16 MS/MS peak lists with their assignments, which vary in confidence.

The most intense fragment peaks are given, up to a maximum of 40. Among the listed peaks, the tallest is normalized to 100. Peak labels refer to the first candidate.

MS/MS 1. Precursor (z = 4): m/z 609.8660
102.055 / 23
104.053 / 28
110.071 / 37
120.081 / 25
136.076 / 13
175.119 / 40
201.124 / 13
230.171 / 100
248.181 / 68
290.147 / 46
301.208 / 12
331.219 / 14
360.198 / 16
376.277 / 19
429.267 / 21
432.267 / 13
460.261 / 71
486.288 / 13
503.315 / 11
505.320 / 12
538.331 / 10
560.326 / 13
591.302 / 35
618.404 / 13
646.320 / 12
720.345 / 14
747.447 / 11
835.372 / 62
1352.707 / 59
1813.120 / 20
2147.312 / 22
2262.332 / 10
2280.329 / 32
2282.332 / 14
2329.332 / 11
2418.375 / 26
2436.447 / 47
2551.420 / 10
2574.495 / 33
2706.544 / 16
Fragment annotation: 102.06 imm(E), 136.08 imm(Y), 175.12 y1, 230.17 cleaved tag, 290.15 y2, 2147.31 b14, 2262.33 b15, 2436.45 precursor
Candidate: [+229.1629]-LVK[+229.1629]LESGLK[+229.1629]VYGGDDR, low
Measured neutral mass: 2435.435 Da

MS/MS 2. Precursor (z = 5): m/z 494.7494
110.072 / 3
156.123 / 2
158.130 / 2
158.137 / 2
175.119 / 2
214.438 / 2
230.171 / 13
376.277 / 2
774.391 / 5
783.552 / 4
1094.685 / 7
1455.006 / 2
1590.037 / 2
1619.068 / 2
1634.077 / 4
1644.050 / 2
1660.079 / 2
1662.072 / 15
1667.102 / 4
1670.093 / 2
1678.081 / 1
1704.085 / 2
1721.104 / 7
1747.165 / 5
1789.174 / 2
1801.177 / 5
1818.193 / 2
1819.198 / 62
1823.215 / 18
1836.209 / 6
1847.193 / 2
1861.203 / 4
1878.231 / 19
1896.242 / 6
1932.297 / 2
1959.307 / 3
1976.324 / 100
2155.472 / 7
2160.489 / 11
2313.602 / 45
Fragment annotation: 230.17 cleaved tag, 376.28 y1, 1455.01 y7
Candidate: [+229.1629]-K[+229.1629]AK[+229.1629]PVK[+229.1629]PK[+229.1629]AK[+229.1629], low
Measured neutral mass: 2468.711 Da

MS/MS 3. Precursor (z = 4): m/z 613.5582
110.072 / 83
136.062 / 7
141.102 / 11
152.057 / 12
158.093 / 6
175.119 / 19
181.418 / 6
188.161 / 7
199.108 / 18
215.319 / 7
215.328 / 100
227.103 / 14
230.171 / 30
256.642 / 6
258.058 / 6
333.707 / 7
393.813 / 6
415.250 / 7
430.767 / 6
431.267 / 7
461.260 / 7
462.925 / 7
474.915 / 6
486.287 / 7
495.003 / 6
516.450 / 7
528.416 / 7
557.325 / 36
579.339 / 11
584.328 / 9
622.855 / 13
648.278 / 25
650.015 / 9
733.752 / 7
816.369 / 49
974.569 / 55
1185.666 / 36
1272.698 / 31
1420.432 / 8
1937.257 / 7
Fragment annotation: 110.07 imm(H), 158.09 y1-NH3, 175.12 y1, 199.11 int. PE-CO, 227.10 int. PE, 230.17 cleaved tag, 430.77 b4²⁺, 431.27 b4²⁺ isotope, 584.33 b7-H2O²⁺, 648.28 y5, 816.37 y7, 974.57 b5, 1185.67 b7, 1272.70 b8
Candidate: [+229.1629]-TK[+229.1629]GDNPNSHPEPAPSC[+57.0215]ER, fairly high
PTMs: a TMT 6/10/11-plex tag on the N-terminus, a TMT 6/10/11-plex tag on K2 and carbamidomethylation on C16; Explained intensity: 55%; Backbone bonds with an ion: 7 of 17; Protein: Chromodomain-helicase-DNA-binding protein 6 (CHD6, Q8TD26); Measured neutral mass: 2450.204 Da; Order not shown by the fragments: T1-D4, P6-N7, H9-E11, P12-A13, P14-E17

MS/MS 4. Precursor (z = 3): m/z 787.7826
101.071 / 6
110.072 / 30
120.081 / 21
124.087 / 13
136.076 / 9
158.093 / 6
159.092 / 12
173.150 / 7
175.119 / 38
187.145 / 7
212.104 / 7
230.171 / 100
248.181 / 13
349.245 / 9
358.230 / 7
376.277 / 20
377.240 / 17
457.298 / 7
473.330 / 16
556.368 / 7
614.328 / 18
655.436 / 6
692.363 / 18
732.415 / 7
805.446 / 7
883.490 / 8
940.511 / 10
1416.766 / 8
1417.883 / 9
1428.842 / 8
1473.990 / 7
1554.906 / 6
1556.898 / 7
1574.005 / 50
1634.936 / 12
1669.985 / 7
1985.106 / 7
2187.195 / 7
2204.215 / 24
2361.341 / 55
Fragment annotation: 101.07 imm(Q), 120.08 imm(F), 158.09 y1-NH3, 159.09 imm(W), 175.12 y1, 230.17 cleaved tag, 349.25 a1, 377.24 b1, 614.33 y5, 692.36 b3, 805.45 b4, 1428.84 y11, 1556.90 y12, 1634.94 b10, 1669.99 y13, 1985.11 y15, 2361.34 precursor
Candidate: [+229.1629]-FWEIQGSSLK[+229.1629]IPNVER, fairly high
PTMs: a TMT 6/10/11-plex tag on the N-terminus and a TMT 6/10/11-plex tag on K10; Explained intensity: 55%; Backbone bonds with an ion: 7 of 15; Measured neutral mass: 2360.326 Da; Order not shown by the fragments: W2-E3, G6-K10, P12-E15

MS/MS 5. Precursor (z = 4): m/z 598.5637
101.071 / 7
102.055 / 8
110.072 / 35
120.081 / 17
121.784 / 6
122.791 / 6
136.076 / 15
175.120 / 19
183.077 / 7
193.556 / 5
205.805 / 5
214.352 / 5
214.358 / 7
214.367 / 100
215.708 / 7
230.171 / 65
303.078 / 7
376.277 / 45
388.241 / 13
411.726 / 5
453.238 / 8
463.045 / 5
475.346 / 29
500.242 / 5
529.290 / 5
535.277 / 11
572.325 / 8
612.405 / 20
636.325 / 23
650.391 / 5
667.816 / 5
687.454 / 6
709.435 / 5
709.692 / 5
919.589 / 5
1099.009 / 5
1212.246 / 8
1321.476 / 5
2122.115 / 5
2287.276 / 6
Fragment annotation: 110.07 imm(H), 120.08 imm(F), 230.17 cleaved tag, 376.28 y1, 388.24 b2, 475.35 y2, 535.28 b3, 572.33 b4-CH4SO, 612.41 y3, 636.33 b4
Candidate: [+229.1629]-TGM[+15.9949]TLSGNNTIC[+57.0215]FHHVK[+229.1629], fairly high
PTMs: a TMT 6/10/11-plex tag on the N-terminus, oxidation on M3, carbamidomethylation on C12 and a TMT 6/10/11-plex tag on K17; Explained intensity: 48%; Backbone bonds with an ion: 6 of 16; Protein: ARL14 effector protein (ARL14EP, Q8N8R7); Measured neutral mass: 2390.226 Da; Order not shown by the fragments: T1-G2, L5-H14

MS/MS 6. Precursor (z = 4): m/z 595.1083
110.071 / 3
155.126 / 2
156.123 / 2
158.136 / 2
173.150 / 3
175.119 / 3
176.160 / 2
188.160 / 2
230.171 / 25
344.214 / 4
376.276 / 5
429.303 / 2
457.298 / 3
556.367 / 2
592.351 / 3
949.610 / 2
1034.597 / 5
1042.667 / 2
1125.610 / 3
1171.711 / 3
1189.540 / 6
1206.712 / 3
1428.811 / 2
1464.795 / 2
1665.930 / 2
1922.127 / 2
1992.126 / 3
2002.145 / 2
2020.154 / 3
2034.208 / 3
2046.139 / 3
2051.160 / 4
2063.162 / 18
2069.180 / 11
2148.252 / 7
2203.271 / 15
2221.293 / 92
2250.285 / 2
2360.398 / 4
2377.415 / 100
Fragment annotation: 230.17 cleaved tag, 344.21 b1, 376.28 y1, 429.30 a2, 457.30 b2, 556.37 b3, 592.35 y3, 949.61 y4, 1042.67 b5, 1171.71 b6, 1206.71 y6, 1428.81 b8, 1464.80 y8, 2002.15 b11, 2034.21 y11, 2377.42 precursor
Candidate: [+229.1629]-NLVK[+229.1629]EEQEK[+229.1629]SEK[+229.1629], fairly high
PTMs: a TMT 6/10/11-plex tag on the N-terminus, a TMT 6/10/11-plex tag on K4, a TMT 6/10/11-plex tag on K9 and a TMT 6/10/11-plex tag on K12; Explained intensity: 45%; Backbone bonds with an ion: 9 of 11; Protein: ADP-ribosylation factor-binding protein GGA2 (GGA2, Q9UJY4); Measured neutral mass: 2376.404 Da; Order not shown by the fragments: Q7-E8, S10-E11

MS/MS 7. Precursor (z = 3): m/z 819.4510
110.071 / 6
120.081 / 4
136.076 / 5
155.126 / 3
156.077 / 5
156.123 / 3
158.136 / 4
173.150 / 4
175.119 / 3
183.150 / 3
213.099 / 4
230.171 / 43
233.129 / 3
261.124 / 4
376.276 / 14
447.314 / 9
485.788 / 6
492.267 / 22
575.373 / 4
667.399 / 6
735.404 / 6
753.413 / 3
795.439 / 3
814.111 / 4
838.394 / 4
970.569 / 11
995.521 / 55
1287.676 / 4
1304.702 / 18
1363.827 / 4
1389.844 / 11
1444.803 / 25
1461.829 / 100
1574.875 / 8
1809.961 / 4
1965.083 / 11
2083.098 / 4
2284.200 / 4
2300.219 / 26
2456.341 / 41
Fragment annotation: 120.08 imm(F), 136.08 imm(Y), 230.17 cleaved tag, 233.13 int. PY-CO, 261.12 int. PY, 376.28 y1, 447.31 y2, 492.27 b2, 575.37 y3, 667.40 int. PK[+229.1629]PD, 735.40 y4, 795.44 b4, 995.52 y6, 1444.80 b8-NH3, 1461.83 b8, 1965.08 y12, 2456.34 precursor
Candidate: [+229.1629]-FDFRPK[+229.1629]PDPYC[+57.0215]QAK[+229.1629], high
PTMs: a TMT 6/10/11-plex tag on the N-terminus, a TMT 6/10/11-plex tag on K6, carbamidomethylation on C11 and a TMT 6/10/11-plex tag on K14; Explained intensity: 70%; Backbone bonds with an ion: 7 of 13; Protein: Bis(monoacylglycero)phosphate synthase CLN5 (CLN5, O75503); Measured neutral mass: 2455.331 Da; Order not shown by the fragments: F1-D2, F3-R4, P5-D8, P9-Y10

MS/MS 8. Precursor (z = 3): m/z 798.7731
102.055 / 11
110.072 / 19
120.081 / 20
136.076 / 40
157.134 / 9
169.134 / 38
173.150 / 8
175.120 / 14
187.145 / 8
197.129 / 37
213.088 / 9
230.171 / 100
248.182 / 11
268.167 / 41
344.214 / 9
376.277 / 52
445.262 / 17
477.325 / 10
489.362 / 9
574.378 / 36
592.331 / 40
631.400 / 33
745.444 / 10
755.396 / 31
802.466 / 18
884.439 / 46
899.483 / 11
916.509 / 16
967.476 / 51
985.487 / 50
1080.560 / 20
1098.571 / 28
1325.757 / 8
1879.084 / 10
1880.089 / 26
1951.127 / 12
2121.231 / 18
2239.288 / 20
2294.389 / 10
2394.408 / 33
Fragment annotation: 102.06 imm(E), 120.08 imm(F), 136.08 imm(Y), 169.13 int. PV-CO, 197.13 int. PV, 230.17 cleaved tag, 268.17 int. PVA, 344.21 b1, 376.28 y1, 445.26 b2, 477.33 y2, 574.38 y3, 592.33 b3, 631.40 y4, 745.44 y5, 755.40 b4, 802.47 y6, 884.44 b5, 899.48 y7-NH3, 916.51 y7, 967.48 b6-H2O, 985.49 b6, 1080.56 b7-H2O, 1098.57 b7
Candidate: [+229.1629]-NTFYETLPVAINGNGPTK[+229.1629], high
PTMs: a TMT 6/10/11-plex tag on the N-terminus and a TMT 6/10/11-plex tag on K18; Explained intensity: 77%; Backbone bonds with an ion: 14 of 17; Protein: Procollagen-lysine,2-oxoglutarate 5-dioxygenase 2 (PLOD2, O00469); Measured neutral mass: 2393.297 Da; Order not shown by the fragments: P8-I11

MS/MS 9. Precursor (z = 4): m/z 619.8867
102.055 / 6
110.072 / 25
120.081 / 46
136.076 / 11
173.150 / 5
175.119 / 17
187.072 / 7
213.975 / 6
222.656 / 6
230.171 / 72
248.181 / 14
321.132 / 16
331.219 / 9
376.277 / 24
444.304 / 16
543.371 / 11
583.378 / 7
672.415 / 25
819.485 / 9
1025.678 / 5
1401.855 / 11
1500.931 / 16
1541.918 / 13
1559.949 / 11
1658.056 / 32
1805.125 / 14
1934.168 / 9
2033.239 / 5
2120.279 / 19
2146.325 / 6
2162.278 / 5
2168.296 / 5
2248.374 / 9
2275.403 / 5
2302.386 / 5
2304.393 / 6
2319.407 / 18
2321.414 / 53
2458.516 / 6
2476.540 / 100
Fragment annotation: 102.06 imm(E), 120.08 imm(F), 230.17 cleaved tag, 331.22 b1, 376.28 y1, 444.30 b2, 543.37 b3, 583.38 int. PQK[+229.1629], 672.42 b4, 819.49 b5, 1401.86 b8, 1500.93 b9, 1658.06 y10, 1805.13 y11, 1934.17 y12, 2033.24 y13, 2146.33 y14, 2476.54 precursor
Candidate: [+229.1629]-TLVEFPQK[+229.1629]VLSPFRK[+229.1629], high
PTMs: a TMT 6/10/11-plex tag on the N-terminus, a TMT 6/10/11-plex tag on K8 and a TMT 6/10/11-plex tag on K15; Explained intensity: 61%; Backbone bonds with an ion: 8 of 14; Protein: Isoform 2 of NADH dehydrogenase [ubiquinone] flavoprotein 3, mitochondrial (NDUFV3, P56181-2); Measured neutral mass: 2475.518 Da; Order not shown by the fragments: P6-K8, L10-R14

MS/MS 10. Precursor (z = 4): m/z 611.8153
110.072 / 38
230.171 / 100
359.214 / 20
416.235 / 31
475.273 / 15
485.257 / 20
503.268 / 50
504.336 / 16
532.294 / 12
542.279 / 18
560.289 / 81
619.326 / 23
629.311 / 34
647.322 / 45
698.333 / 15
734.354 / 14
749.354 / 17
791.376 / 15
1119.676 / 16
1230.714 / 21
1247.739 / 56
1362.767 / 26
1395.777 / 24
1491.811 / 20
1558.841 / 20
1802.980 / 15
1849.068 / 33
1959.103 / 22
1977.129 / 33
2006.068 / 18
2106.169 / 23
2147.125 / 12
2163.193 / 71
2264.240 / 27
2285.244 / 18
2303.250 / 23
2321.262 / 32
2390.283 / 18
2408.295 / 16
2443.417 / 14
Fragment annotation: 110.07 imm(H), 230.17 cleaved tag, 647.32 b13³⁺, 749.35 b5, 1395.78 y8, 1558.84 y9
Candidate: [+229.1629]-SEESSHYSTEK[+229.1629]ESEK[+229.1629], fairly high
PTMs: a TMT 6/10/11-plex tag on the N-terminus, a TMT 6/10/11-plex tag on K11 and a TMT 6/10/11-plex tag on K15; Explained intensity: 22%; Backbone bonds with an ion: 4 of 14; Protein: Double-stranded RNA-specific adenosine deaminase (ADAR, P55265); Measured neutral mass: 2443.232 Da; Order not shown by the fragments: S1-S5, S8-S13, E14-K15

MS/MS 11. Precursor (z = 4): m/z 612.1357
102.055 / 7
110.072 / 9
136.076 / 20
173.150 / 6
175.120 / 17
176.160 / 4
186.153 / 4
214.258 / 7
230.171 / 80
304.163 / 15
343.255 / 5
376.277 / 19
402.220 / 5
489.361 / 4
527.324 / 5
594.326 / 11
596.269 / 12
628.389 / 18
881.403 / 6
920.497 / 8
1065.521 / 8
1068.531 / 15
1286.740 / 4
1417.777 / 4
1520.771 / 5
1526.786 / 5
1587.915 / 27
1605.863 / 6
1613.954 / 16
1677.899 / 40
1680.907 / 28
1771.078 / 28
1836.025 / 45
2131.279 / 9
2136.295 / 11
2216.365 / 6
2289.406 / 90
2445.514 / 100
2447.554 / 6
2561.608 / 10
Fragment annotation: 102.06 imm(E), 230.17 cleaved tag, 376.28 y1, 402.22 b2, 489.36 y2, 2445.51 precursor
Candidate: [+229.1629]-GDAEAVK[+229.1629]GIGSGK[+229.1629]VLK[+229.1629], low
Measured neutral mass: 2444.514 Da

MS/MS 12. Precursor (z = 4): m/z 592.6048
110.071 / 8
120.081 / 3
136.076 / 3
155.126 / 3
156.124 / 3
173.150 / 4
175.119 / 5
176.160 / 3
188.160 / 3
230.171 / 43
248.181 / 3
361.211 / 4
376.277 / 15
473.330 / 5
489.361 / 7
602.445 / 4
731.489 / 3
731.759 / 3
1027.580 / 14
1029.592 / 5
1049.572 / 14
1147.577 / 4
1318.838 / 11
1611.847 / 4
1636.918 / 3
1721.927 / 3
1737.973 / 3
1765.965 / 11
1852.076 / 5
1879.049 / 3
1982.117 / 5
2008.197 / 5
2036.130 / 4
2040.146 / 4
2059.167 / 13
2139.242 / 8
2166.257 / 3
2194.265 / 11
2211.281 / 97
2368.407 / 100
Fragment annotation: 230.17 cleaved tag, 361.21 b1, 376.28 y1, 489.36 y2, 602.45 y3, 731.49 y4, 1049.57 b5, 1318.84 y7, 1636.92 b8, 1737.97 a9, 1765.97 b9, 1879.05 b10
Candidate: [+229.1629]-MSEK[+229.1629]DTK[+229.1629]EEILK[+229.1629], high
PTMs: a TMT 6/10/11-plex tag on the N-terminus, a TMT 6/10/11-plex tag on K4, a TMT 6/10/11-plex tag on K7 and a TMT 6/10/11-plex tag on K12; Explained intensity: 27%; Backbone bonds with an ion: 6 of 11; Measured neutral mass: 2366.390 Da; Order not shown by the fragments: S2-D5, T6-E8

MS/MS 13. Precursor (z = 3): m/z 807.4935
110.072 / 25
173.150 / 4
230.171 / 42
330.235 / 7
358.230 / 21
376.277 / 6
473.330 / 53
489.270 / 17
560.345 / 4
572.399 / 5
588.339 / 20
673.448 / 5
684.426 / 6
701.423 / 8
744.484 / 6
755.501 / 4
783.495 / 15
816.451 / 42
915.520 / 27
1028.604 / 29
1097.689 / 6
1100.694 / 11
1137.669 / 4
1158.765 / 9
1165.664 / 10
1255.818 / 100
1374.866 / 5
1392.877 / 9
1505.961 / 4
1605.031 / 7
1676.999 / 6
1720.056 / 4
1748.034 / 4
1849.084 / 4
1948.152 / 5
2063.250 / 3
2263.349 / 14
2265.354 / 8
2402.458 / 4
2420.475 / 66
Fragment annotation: 110.07 imm(H), 230.17 cleaved tag, 330.24 a1, 358.23 b1, 376.28 y1, 473.33 y2, 489.27 b2, 560.35 a3, 572.40 y3, 588.34 b3, 673.45 y4, 684.43 int. PGK[+229.1629]AT, 701.42 b4, 744.48 y5, 783.50 int. PGK[+229.1629]ATV, 816.45 b5, 915.52 b6, 1028.60 b7, 1137.67 a8, 1158.77 y7, 1165.66 b8, 1255.82 y8, 1374.87 y9-H2O, 1392.88 y9, 1505.96 y10, 1605.03 y11, 1677.00 b11, 1720.06 y12, 1748.03 b12, 1849.08 b13, 1948.15 b14, 2063.25 y15, 2420.48 precursor
Candidate: [+229.1629]-QMVIDVLHPGK[+229.1629]ATVPK[+229.1629], high
PTMs: a TMT 6/10/11-plex tag on the N-terminus, a TMT 6/10/11-plex tag on K11 and a TMT 6/10/11-plex tag on K16; Explained intensity: 92%; Backbone bonds with an ion: 14 of 15; Protein: Small ribosomal subunit protein eS24 (RPS24, P62847); Measured neutral mass: 2419.459 Da; Order not shown by the fragments: G10-K11

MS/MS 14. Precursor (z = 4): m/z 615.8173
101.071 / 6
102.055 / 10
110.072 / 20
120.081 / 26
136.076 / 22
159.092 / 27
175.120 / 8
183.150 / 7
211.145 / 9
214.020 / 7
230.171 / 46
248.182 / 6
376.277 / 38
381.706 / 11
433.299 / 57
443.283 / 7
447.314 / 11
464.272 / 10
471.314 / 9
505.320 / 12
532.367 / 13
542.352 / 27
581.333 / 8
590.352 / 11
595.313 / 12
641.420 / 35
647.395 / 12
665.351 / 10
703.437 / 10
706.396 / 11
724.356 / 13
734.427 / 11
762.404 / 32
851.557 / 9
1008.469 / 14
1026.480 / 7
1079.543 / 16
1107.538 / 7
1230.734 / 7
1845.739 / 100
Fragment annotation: 102.06 imm(E), 120.08 imm(F), 159.09 imm(W), 230.17 cleaved tag, 376.28 y1, 433.30 y2, 464.27 b2, 532.37 y3, 595.31 b3, 647.40 y4, 724.36 b4, 734.43 y5, 1008.47 b8-H2O, 1026.48 b8, 1107.54 b9-H2O
Candidate: [+229.1629]-SFMESGGTVLSTNWSDVGK[+229.1629], high
PTMs: a TMT 6/10/11-plex tag on the N-terminus and a TMT 6/10/11-plex tag on K19; Explained intensity: 43%; Backbone bonds with an ion: 9 of 18; Protein: Protein SGT1 homolog (SUGT1, Q9Y2Z0); Measured neutral mass: 2459.240 Da; Order not shown by the fragments: S1-F2, S5-T8, V9-W14

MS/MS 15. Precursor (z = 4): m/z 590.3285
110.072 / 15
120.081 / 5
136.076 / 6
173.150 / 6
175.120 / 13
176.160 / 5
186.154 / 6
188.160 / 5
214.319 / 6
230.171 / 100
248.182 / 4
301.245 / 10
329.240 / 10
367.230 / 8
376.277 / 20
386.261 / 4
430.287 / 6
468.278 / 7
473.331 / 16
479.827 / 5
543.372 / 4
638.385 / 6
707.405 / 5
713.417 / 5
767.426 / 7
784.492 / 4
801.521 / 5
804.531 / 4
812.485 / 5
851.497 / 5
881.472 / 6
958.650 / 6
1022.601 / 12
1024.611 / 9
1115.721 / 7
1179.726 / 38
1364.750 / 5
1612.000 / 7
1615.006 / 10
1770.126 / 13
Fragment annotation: 110.07 imm(H), 136.08 imm(Y), 175.12 y1, 230.17 cleaved tag, 367.23 b1, 468.28 b2, 638.39 b4, 767.43 b5, 881.47 b6, 1364.75 y11
Candidate: [+229.1629]-HTLGENIADNGGLK[+229.1629]AAYR, fairly high
PTMs: a TMT 6/10/11-plex tag on the N-terminus and a TMT 6/10/11-plex tag on K14; Explained intensity: 41%; Backbone bonds with an ion: 7 of 17; Protein: Endothelin-converting enzyme 1 (ECE1, P42892); Measured neutral mass: 2357.285 Da; Order not shown by the fragments: L3-G4, A8-Y17

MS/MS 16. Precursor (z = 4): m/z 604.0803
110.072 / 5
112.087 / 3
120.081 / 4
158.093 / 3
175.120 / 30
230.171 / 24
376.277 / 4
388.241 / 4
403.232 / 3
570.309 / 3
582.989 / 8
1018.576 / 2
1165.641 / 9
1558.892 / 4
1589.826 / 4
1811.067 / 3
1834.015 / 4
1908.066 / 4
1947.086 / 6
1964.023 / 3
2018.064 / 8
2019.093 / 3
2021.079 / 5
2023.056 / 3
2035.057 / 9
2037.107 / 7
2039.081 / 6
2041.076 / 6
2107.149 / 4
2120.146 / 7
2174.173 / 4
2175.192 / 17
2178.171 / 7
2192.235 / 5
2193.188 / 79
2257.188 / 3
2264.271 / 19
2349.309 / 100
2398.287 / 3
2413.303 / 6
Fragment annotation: 112.09 imm(R-NH3), 120.08 imm(F), 158.09 y1-NH3, 175.12 y1, 230.17 cleaved tag, 403.23 y3, 570.31 b3-CH4SO, 1018.58 y6, 1908.07 y11, 1947.09 b10-CH4SO, 2019.09 y12-H2O, 2037.11 y12, 2107.15 b11-NH3, 2175.19 b12-CH4SO, 2413.30 precursor
Candidate: [+229.1629]-M[+15.9949]EQFQK[+229.1629]EK[+229.1629]EELDR, fairly high
PTMs: a TMT 6/10/11-plex tag on the N-terminus, oxidation on M1, a TMT 6/10/11-plex tag on K6 and a TMT 6/10/11-plex tag on K8; Explained intensity: 27%; Backbone bonds with an ion: 5 of 12; Protein: Hsp90 co-chaperone Cdc37 (CDC37, Q16543); Measured neutral mass: 2412.292 Da; Order not shown by the fragments: Q3-E7, K8-E10, L11-D12

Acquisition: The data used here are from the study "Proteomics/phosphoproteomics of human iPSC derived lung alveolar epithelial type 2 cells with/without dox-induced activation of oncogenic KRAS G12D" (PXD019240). The sample analysed here came from Homo sapiens. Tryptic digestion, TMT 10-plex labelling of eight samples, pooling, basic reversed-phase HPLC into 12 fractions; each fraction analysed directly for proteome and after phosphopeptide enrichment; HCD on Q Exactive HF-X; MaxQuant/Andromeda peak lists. Proteins were digested with trypsin. These spectra were measured on Q Exactive HF-X. Processing: isotope clusters collapsed and converted to charge 1; other peaks left as measured.